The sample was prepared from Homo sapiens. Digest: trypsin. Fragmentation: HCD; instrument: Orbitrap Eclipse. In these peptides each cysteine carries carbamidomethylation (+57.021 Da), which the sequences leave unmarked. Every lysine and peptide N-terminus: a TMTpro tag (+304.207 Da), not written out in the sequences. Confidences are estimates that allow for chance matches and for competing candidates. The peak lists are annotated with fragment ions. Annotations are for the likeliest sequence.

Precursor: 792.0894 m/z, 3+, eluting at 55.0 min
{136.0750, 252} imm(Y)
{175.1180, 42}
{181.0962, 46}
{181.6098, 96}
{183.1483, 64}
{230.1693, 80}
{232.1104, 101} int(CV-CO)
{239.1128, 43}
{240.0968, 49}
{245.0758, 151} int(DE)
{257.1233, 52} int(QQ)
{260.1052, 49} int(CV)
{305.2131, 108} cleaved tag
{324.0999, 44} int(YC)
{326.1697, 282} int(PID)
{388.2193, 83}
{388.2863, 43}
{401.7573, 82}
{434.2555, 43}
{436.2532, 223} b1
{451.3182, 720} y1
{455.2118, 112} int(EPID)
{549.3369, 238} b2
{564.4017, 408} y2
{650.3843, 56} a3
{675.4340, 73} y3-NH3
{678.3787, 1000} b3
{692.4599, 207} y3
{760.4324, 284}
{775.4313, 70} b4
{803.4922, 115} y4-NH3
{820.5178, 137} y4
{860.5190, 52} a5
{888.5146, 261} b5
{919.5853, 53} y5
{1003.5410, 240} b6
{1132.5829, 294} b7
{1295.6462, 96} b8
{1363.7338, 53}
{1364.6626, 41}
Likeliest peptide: MIEPIDEYCVQQLK [99%]
Calculated mass: 2373.2569 Da
Explained intensity: 84%
Bonds covered: 13 of 13
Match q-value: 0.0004
Termini: one end was not made by the enzyme